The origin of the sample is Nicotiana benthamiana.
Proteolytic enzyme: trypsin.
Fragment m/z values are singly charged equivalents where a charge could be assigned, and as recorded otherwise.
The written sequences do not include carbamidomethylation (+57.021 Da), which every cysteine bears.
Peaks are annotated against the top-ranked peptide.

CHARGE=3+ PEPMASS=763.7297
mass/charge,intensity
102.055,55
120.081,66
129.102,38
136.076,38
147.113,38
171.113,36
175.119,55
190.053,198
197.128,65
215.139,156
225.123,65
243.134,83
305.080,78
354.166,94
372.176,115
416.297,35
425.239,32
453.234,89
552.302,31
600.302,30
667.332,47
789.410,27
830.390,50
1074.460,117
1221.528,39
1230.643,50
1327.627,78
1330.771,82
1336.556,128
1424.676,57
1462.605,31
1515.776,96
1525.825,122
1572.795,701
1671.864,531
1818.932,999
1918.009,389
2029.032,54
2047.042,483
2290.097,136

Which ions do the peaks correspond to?
y16+ (1818.93); y14+ (1572.80); y15+ (1671.86); y18+ (2047.04); y17+ (1918.01); a2+ (215.14); b3+ (372.18); y13+ (1515.78); b3-H2O+ (354.17); b4-H2O+ (453.23); b2+ (243.13); immonium F (120.08); b2-H2O+ (225.12); a1+ (102.06); y1+ (175.12); y18-H2O+ (2029.03); y10+ (1230.64); GL internal (171.11); y3+ (416.30); b5-H2O+ (600.30); y6+ (789.41)

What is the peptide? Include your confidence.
{"ELEVFVGGLDRDAVEEDLKR": "99%"}

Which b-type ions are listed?
b2 and b3.

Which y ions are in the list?
y1, y3, y6, y10, y13, y14, y15, y16, y17 and y18.

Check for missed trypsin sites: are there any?
Count: 2. Location: after R11 and K19.

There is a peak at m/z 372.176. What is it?
m/z 372.176 is b3+: the first 3 residues (ELE), charge 1+.